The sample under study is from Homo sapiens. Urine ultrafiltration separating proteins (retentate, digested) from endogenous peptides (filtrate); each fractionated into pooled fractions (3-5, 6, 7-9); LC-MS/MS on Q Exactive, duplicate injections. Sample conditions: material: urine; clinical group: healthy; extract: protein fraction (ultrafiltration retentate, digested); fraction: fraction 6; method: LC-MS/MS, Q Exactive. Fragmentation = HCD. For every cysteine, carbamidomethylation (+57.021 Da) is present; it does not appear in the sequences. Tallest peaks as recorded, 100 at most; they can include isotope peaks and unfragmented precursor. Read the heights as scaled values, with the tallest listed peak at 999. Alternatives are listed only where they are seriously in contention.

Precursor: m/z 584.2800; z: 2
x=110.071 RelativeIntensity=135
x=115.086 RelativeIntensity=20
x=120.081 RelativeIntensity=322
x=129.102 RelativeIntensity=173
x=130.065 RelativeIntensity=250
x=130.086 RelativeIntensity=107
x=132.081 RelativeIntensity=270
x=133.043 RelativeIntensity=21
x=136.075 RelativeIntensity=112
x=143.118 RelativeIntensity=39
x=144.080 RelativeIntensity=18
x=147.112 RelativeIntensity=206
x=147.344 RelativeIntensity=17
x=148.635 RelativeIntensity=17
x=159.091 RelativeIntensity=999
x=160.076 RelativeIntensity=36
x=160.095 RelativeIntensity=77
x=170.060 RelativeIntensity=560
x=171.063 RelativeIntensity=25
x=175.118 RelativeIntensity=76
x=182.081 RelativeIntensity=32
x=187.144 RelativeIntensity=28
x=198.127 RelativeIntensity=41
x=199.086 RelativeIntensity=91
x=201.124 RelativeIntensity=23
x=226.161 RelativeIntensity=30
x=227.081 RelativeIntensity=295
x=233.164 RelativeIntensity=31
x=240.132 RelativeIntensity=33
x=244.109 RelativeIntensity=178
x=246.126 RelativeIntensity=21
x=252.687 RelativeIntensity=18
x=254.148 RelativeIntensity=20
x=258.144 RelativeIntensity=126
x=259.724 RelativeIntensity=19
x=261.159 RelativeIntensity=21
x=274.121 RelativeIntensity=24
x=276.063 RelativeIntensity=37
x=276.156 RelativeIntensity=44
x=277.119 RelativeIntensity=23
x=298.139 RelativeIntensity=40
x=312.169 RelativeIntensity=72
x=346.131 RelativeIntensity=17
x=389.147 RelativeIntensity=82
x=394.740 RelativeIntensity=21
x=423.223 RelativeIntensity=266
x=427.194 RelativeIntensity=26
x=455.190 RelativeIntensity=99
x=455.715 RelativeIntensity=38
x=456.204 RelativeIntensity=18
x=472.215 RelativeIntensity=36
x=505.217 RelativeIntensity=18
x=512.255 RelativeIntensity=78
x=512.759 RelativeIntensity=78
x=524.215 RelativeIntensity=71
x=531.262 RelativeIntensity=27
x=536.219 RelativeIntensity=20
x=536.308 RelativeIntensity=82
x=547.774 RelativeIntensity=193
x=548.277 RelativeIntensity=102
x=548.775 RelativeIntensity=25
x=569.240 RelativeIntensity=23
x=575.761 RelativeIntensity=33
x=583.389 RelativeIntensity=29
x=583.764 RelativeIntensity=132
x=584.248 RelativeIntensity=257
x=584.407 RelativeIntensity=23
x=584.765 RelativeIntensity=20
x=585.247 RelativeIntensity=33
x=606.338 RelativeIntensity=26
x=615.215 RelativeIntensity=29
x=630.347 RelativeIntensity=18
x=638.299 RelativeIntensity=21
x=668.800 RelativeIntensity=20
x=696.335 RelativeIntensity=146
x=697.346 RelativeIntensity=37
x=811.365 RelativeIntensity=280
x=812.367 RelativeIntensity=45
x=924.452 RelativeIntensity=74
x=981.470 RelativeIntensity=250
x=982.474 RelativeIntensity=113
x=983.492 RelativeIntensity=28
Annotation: immonium W = 159.091 | immonium F = 120.081 | y6 = 811.365 | y3 = 423.223 | y8 = 981.470 | y1 = 147.112 | b2 = 244.109 | y1-H2O = 129.102 | y5 = 696.335 | y2-H2O = 258.144 | y8 isotope = 982.474 | y1-NH3 = 130.086 | internal IDC = 389.147 | y4 = 536.308 | immonium W isotope = 160.095 | y7 = 924.452 | y6 isotope = 812.367 | y2 = 276.156 | internal DC = 276.063 | b4 = 472.215 | prec-NH3 2+ = 575.761 | internal LF-CO = 233.164 | internal CL = 274.121 | internal FE = 277.119 | internal LF = 261.159 | internal CL-CO = 246.126 | immonium C(cam) = 133.043 | internal DCLF = 536.219
Call: WGIDCLFEK
Estimated confidence: near certain
Other candidates: n/a
Precursor mass error: +2.1 ppm
Backbone bonds with an ion: 8 of 8
Protein: Thiopurine S-methyltransferase (TPMT, P51580)
Protein positions: 230-238
Observed mass: 1166.545 Da
Residues the ladder does not order: none